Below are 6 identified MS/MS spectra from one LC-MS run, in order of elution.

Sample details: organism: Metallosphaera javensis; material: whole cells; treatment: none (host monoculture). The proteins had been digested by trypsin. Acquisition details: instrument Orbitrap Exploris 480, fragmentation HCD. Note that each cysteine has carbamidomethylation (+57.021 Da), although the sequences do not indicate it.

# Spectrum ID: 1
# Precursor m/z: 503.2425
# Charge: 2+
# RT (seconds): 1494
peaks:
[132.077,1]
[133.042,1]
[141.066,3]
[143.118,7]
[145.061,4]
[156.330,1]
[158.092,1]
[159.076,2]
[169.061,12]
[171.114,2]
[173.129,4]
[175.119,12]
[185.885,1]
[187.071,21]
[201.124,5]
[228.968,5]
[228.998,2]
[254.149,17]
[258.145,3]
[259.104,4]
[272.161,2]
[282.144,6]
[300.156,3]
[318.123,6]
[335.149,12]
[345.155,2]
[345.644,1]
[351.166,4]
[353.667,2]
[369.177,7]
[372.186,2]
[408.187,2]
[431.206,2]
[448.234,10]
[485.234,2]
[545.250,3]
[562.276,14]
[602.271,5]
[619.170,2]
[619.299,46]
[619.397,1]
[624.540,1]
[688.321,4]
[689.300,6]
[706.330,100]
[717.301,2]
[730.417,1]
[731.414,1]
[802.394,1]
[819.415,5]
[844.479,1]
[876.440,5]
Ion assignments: 133.042: immonium C(cam), 143.118: int(GI-CO), 145.061: int(SG), 158.092: y1-NH3, 159.076: a2, 169.061: b2-H2O, 171.114: int(GI), 173.129: int(IS-CO), 175.119: y1, 187.071: b2, 201.124: int(IS), 258.145: int(GIS), 259.104: int(SGN), 272.161: a3, 282.144: b3-H2O, 300.156: b3, 318.123: y2-NH3, 335.149: y2, 345.155: y6-NH3++, 353.667: y6++, 369.177: b4-H2O, 372.186: int(ISGN), 431.206: y3-NH3, 448.234: y3, 545.250: y4-NH3, 562.276: y4, 602.271: y5-NH3, 619.299: y5, 688.321: y6-H2O, 689.300: y6-NH3, 706.330: y6, 802.394: y7-NH3, 819.415: y7, 876.440: y8
Assignment: EGISGNLCR
Estimated probability: 99%
Precursor error: -0.5 ppm
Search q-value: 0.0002

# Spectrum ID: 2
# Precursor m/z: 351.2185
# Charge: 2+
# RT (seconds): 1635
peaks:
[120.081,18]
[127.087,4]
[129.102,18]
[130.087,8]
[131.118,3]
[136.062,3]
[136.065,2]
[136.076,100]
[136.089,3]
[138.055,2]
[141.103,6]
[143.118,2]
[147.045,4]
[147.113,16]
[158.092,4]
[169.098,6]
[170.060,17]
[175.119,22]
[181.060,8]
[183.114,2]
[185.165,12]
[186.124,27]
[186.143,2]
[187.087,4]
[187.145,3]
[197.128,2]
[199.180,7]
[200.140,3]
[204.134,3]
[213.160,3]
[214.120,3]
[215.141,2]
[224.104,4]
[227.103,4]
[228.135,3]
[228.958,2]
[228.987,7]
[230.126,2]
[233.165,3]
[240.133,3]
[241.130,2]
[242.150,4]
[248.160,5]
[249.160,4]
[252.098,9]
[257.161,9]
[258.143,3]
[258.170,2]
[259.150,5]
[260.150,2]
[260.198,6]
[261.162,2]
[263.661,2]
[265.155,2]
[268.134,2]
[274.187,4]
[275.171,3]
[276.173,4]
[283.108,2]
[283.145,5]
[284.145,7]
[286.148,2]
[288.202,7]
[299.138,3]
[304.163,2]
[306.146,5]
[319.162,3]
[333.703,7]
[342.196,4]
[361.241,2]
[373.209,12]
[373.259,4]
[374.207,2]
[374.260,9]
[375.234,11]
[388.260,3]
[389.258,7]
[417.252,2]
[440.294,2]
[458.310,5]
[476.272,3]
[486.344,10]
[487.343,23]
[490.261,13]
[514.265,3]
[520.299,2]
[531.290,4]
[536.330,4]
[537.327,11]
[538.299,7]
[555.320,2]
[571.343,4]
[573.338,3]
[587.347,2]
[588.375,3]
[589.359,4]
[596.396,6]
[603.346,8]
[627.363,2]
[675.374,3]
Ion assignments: 129.102: y1-H2O, 130.087: y1-NH3, 147.113: y1, 200.140: y2-H2O, 240.133: b2-NH3, 257.161: b2, 258.143: y3-NH3, 275.171: y3, 388.260: y4, 538.299: b6-NH3, 555.320: b6, 573.338: y6
Assignment: KQGIGAK
Estimated probability: 90%
Precursor error: -1.0 ppm
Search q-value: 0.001

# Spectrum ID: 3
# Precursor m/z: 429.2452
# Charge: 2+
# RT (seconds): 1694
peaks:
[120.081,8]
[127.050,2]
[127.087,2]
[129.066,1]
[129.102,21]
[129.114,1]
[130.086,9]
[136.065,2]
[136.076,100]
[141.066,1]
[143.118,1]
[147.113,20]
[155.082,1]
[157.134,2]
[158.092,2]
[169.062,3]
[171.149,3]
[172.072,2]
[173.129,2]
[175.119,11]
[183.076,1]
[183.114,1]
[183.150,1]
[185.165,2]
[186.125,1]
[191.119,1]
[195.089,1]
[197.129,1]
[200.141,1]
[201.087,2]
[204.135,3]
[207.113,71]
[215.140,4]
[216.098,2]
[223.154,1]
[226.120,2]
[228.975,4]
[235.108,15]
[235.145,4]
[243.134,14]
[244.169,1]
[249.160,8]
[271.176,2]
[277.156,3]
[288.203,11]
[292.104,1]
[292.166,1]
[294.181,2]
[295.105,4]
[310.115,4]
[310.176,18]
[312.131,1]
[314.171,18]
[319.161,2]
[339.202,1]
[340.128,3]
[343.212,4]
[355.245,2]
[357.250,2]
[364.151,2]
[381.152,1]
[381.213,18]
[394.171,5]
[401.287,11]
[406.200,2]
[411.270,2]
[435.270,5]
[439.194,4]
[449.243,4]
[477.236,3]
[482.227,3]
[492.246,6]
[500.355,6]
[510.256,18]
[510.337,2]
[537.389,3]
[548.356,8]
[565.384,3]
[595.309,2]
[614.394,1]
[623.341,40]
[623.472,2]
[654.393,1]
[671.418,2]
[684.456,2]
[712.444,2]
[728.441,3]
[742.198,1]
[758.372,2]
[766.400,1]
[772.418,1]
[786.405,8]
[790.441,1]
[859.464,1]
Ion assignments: 129.114: immonium R, 158.092: y1-NH3, 169.062: b2-H2O, 175.119: y1, 216.098: a3, 271.176: y2-NH3, 288.203: y2, 340.128: b4-H2O, 401.287: y3, 439.194: b5-H2O, 500.355: y4, 614.394: y5, 654.393: y6-NH3, 671.418: y6, 728.441: y7
Assignment: EGGNVLLR
Estimated probability: 90%
Precursor error: -1.0 ppm
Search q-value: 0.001

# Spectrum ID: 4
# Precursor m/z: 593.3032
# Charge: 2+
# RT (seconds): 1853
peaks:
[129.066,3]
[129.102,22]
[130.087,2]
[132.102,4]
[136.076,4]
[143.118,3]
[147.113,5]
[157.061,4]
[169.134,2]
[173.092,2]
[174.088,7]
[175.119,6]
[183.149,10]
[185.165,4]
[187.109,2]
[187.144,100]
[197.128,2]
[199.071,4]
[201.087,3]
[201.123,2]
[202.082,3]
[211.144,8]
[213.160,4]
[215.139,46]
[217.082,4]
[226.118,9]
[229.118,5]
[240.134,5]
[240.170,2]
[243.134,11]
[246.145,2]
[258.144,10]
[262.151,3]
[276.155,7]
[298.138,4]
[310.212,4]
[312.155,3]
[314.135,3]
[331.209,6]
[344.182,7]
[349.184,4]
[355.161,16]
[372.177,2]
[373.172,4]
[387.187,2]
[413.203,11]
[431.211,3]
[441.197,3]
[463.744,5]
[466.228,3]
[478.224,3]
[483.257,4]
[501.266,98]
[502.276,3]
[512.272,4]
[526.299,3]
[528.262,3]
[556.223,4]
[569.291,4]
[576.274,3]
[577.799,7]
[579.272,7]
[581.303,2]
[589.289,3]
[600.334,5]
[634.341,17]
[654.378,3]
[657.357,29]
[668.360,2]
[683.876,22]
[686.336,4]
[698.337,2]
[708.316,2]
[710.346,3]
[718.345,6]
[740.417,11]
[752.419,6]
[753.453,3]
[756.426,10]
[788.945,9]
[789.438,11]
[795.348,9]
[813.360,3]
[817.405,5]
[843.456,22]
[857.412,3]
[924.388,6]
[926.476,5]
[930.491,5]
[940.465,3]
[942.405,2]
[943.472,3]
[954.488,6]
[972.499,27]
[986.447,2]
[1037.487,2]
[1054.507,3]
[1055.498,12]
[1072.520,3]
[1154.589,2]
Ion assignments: 132.102: y1, 215.139: a2, 229.118: y2-NH3, 243.134: b2, 246.145: y2, 344.182: a3, 372.177: b3, 589.289: y5, 686.336: y6, 940.465: b8, 943.472: y8, 1037.487: b9-NH3, 1054.507: b9, 1055.498: y9-NH3, 1072.520: y9
Assignment: IEEKPVDENI
Estimated probability: 90%
Precursor error: -0.5 ppm
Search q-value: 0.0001
Looks chimeric with: LKPSEVVVESETESSR/3 at m/z 592.64, with 175.119: y1, 262.151: y2, 349.184: y3, 478.224: y4, 579.272: y5, 654.378: b6, 708.316: y6, 753.453: b7, 795.348: y7, 924.388: y8

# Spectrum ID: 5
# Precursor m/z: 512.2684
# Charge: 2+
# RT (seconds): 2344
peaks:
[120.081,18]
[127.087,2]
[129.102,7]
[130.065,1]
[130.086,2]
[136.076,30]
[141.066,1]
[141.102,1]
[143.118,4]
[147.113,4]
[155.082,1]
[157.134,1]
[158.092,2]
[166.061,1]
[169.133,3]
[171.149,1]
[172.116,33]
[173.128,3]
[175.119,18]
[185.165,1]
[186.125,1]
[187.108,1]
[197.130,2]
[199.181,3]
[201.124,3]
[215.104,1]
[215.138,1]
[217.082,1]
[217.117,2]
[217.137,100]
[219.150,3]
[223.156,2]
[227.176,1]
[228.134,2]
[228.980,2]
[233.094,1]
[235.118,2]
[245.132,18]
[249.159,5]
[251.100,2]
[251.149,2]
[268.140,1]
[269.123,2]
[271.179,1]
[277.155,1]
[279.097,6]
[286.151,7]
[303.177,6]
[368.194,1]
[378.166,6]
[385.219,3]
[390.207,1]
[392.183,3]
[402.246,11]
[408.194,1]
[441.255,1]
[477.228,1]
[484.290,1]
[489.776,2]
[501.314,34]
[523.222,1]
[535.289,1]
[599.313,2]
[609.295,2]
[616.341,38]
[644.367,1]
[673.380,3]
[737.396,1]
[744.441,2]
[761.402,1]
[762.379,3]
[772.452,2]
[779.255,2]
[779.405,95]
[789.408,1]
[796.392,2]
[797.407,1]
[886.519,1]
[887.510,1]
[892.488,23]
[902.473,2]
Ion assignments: 136.076: immonium Y, 158.092: y1-NH3, 175.119: y1, 187.108: int(DV-CO), 215.104: int(DV), 217.137: a2, 228.134: int(VQ), 245.132: b2, 249.159: int(LY-CO), 251.100: int(YD-CO), 277.155: int(LY), 279.097: int(YD), 286.151: y2-NH3, 303.177: y2, 378.166: int(YDV), 385.219: y3-NH3, 390.207: y6++, 392.183: int(LYD), 402.246: y3, 408.194: b3, 484.290: y4-NH3, 501.314: y4, 523.222: b4, 599.313: y5-NH3, 616.341: y5, 762.379: y6-NH3, 779.405: y6, 892.488: y7
Assignment: MLYDVVQR
Estimated probability: 99%
Precursor error: +0.3 ppm
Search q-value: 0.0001

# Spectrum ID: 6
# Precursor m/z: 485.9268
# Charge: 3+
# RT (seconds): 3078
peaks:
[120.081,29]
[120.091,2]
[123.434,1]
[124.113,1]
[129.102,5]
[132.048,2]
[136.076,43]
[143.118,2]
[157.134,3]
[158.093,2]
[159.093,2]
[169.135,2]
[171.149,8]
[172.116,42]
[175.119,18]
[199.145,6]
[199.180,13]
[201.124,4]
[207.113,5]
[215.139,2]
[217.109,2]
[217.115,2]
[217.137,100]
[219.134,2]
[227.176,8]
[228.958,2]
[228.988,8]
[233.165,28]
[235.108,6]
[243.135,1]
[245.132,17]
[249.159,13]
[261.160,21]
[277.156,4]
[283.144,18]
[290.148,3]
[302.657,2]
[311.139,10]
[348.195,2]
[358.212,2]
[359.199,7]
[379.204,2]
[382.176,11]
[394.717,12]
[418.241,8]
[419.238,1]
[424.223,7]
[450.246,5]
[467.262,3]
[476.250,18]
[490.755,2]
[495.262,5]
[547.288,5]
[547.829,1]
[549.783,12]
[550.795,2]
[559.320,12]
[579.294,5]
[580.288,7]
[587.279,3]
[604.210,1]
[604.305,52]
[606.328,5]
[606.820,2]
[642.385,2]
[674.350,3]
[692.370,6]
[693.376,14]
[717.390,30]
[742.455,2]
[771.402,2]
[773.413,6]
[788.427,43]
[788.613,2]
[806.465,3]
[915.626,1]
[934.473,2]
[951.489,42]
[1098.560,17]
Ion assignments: 120.081: immonium F, 136.076: immonium Y, 158.093: y1-NH3, 175.119: y1, 199.180: int(II-CO), 207.113: int(YA-CO), 217.137: a2, 227.176: int(II), 233.165: int(IF-CO), 235.108: int(YA), 245.132: b2, 261.160: int(IF), 283.144: int(FY-CO), 290.148: y2, 302.657: y5++, 311.139: int(FY), 348.195: int(YAI), 359.199: y6++, 382.176: int(FYA), 394.717: y7++, 418.241: y3, 424.223: int(IFY), 476.250: y8++, 495.262: int(IFYA), 547.288: y4, 549.783: y9++, 587.279: y5-NH3, 604.305: y5, 606.328: y10++, 717.390: y6, 771.402: y7-NH3, 788.427: y7, 934.473: y8-NH3, 951.489: y8, 1098.560: y9
Assignment: MIIFYAIGEKDR
Estimated probability: 99%
Precursor error: -0.4 ppm
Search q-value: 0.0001